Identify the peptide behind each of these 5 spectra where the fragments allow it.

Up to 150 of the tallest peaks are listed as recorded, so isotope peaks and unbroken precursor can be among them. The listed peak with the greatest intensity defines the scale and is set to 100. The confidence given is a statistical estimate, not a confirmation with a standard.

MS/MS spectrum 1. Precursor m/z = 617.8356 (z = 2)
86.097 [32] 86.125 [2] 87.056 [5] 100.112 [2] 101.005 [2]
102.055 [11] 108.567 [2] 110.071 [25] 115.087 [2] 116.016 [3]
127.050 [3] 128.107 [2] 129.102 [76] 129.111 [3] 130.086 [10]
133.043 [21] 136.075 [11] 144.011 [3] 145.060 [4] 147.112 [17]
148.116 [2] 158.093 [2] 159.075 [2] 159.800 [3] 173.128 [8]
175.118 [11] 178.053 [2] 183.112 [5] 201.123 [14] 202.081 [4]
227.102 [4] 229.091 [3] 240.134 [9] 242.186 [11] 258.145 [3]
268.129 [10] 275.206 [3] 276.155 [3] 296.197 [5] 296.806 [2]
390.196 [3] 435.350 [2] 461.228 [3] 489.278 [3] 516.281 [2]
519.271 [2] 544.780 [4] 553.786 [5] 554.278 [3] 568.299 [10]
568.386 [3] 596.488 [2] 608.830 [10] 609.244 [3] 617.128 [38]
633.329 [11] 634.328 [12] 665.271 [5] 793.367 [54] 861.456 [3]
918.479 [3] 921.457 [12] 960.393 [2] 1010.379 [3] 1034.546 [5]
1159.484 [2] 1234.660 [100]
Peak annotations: 147.112 [y1 +K], 276.155 [y2 +E], 793.367 [y7], 921.457 [y8 +K], 461.228 [y8++], 1034.546 [y9 +I], 568.299 [y10++ +T], 201.123 [b2 +VT], 544.780 [b10++], 129.102 [y1-H2O], 130.086 [y1-NH3], 258.145 [y2-H2O], 183.112 [b2-H2O], 296.197 [b3-H2O], 173.128 [a2], 608.830 [p-H2O++], 1234.660 [p], 86.097 [imm. L/I], 102.055 [imm. E], 148.116 [y1 iso1]
Sequences that fit:
- VTIKPAPETEK plus a sodium ion in place of a proton (+21.982 Da), site not determined: 0.90
Observed mass: 1233.657 Da

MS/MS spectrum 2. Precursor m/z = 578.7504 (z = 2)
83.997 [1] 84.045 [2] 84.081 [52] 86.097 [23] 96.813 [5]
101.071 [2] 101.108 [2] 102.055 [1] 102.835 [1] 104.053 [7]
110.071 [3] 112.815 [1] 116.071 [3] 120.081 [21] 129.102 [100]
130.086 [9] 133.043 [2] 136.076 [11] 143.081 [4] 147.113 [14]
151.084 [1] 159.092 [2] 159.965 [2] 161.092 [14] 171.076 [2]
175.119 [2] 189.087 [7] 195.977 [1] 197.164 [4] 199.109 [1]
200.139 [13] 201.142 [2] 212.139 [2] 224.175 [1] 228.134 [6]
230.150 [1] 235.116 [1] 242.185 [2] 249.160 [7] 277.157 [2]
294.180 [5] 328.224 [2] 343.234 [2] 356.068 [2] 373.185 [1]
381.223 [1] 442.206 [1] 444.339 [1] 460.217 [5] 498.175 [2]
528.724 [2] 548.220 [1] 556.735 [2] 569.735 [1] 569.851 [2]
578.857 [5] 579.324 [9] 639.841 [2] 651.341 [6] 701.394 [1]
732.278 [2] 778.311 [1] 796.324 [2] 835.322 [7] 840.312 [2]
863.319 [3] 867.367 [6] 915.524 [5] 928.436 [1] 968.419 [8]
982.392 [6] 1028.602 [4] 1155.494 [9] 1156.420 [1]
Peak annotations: 147.113 [y1 +K], 294.180 [y2 +F], 796.324 [y6], 867.367 [y7 +A], 968.419 [y8 +T], 189.087 [b2 +TS], 498.175 [b5 +TAD[+21.9819]], 732.278 [b7 +YA], 863.319 [b8 +M], 129.102 [y1-H2O], 130.086 [y1-NH3], 277.157 [y2-NH3], 778.311 [y6-H2O], 171.076 [b2-H2O], 161.092 [a2], 835.322 [a8], 84.081 [imm. K-NH3], 101.108 [imm. K], 104.053 [imm. M], 120.081 [imm. F], 136.076 [imm. Y]
Sequences that fit:
- TSTADYAMFK + a sodium ion in place of a proton (+21.982 Da) (site open): 0.90
Observed mass: 1155.486 Da

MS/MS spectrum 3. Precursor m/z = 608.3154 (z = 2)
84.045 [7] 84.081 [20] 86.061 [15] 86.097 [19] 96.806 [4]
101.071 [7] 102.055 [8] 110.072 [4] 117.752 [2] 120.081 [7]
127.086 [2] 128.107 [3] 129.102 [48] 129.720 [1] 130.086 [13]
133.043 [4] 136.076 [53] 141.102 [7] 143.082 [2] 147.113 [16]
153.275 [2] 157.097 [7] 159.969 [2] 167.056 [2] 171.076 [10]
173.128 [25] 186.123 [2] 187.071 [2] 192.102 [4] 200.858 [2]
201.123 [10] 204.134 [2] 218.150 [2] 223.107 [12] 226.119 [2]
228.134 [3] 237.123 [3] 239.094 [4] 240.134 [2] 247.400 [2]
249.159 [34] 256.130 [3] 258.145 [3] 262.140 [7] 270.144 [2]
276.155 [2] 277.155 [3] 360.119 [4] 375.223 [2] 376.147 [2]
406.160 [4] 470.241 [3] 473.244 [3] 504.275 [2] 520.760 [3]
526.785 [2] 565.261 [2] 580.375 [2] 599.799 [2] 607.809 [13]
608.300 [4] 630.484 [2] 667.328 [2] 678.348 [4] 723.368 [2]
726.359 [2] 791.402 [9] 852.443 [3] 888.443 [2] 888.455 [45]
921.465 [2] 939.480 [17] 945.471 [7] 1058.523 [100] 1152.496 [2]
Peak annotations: 147.113 [y1 +K], 262.140 [y2 +D], 375.223 [y3 +L], 667.328 [y5 +YE], 852.443 [y6 +K[+57.0215]], 939.480 [y7 +S], 470.241 [y7++], 526.785 [y8++ +I], 277.155 [b2 +YI], 129.102 [y1-H2O], 130.086 [y1-NH3], 921.465 [y7-H2O], 249.159 [a2], 599.799 [p-NH3++], 565.261 [int SK[+57.0215]YE], 84.045 [imm. E-H2O], 84.081 [imm. K-NH3], 86.097 [imm. L/I], 102.055 [imm. E], 136.076 [imm. Y]
Sequences that fit:
- YISK[+57.0215]YELDK: 0.75
Observed mass: 1214.616 Da

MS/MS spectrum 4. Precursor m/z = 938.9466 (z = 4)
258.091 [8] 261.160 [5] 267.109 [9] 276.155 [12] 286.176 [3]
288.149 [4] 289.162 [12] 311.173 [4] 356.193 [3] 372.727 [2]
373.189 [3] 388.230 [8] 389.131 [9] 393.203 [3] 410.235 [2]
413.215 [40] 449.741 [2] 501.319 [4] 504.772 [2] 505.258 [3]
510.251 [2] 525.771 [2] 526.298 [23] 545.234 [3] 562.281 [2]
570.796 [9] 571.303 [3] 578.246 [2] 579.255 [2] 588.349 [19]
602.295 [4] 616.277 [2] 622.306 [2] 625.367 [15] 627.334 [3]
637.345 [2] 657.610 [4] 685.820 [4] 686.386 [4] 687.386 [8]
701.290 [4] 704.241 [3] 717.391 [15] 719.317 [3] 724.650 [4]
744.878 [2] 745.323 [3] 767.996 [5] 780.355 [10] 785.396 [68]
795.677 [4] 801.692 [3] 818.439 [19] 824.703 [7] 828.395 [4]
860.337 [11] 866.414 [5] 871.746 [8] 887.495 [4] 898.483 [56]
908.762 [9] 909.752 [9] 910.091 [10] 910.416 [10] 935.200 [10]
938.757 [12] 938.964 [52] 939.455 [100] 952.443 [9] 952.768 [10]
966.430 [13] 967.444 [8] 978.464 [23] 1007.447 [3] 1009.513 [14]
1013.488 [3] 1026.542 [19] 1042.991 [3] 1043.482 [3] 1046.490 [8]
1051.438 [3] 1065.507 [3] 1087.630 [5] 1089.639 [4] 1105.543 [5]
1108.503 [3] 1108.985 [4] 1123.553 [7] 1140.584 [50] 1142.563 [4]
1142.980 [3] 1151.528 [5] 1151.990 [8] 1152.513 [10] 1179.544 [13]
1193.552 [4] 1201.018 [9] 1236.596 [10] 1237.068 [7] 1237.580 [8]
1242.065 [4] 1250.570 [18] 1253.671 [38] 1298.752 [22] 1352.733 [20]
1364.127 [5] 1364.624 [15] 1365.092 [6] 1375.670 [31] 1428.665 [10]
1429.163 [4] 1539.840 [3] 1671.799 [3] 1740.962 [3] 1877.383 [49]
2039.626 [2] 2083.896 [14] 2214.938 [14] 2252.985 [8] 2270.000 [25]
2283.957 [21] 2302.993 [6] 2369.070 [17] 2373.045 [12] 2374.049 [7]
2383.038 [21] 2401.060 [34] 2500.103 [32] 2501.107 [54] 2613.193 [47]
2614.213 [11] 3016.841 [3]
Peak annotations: 276.155 [y2 +EK], 413.215 [y3 +H], 526.298 [y4 +L], 625.367 [y5 +V], 785.396 [y6 +C[+57.0215]], 393.203 [y6++], 898.483 [y7 +L], 449.741 [y7++]
Sequences that fit:
- C[+57.0215]C[+57.0215]TKPESERMPC[+57.0215]TEDYLSLILNRLC[+57.0215]VLHEK isolated at M+1: 0.40
- C[+57.0215]C[+57.0215]TKPESERMPC[+57.0215]TEDYLSLILN[+0.9840]RLC[+57.0215]VLHEK: 0.20
The extra dalton could be deamidation or an isotope peak.
Observed mass: 3751.757 Da (M+1 peak)

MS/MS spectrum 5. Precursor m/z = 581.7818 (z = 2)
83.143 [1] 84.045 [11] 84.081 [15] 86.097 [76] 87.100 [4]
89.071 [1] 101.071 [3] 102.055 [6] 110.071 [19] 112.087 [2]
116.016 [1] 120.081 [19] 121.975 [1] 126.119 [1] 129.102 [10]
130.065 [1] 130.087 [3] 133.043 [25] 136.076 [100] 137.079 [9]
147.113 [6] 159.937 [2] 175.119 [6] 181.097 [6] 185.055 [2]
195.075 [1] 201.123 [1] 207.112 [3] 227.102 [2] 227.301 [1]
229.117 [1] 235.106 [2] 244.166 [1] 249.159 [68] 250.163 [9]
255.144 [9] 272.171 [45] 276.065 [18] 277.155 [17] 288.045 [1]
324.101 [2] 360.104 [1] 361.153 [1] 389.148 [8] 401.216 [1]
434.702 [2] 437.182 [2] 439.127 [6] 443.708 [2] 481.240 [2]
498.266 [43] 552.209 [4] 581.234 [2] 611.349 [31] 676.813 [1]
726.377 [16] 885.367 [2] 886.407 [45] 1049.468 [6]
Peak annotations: 175.119 [y1 +R], 272.171 [y2 +P], 401.216 [y3 +E], 498.266 [y4 +P], 611.349 [y5 +L], 726.377 [y6 +D], 886.407 [y7 +C[+57.0215]], 443.708 [y7++], 1049.468 [y8 +Y], 277.155 [b2 +LY], 437.182 [b3 +C[+57.0215]], 552.209 [b4 +D], 255.144 [y2-NH3], 481.240 [y4-NH3], 434.702 [y7-H2O++], 249.159 [a2], 201.123 [int DL-CO], 227.102 [int PE], 229.117 [int DL], 276.065 [int C[+57.0215]D], 324.101 [int YC[+57.0215]], 389.148 [int C[+57.0215]DL], 439.127 [int YC[+57.0215]D], 84.045 [imm. E-H2O], 86.097 [imm. L/I], 102.055 [imm. E], 112.087 [imm. R-NH3], 133.043 [imm. C(cam)], 136.076 [imm. Y], 87.100 [imm. L/I iso1], 137.079 [imm. Y iso1], 250.163 [a2 iso1]
Sequences that fit:
- LYC[+57.0215]DLPEPR: 0.99
Chemical formula: C51H79N13O16S
Mass error: +0.2 ppm
Observed mass: 1161.549 Da
Termini: one end was not made by the enzyme

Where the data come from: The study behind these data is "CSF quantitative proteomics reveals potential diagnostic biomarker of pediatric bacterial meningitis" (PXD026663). Origin (species): Homo sapiens. Protein digestion was performed with trypsin. Source instrument: Q Exactive. Where isotope peaks gave a fragment's charge, it was converted to its singly charged m/z.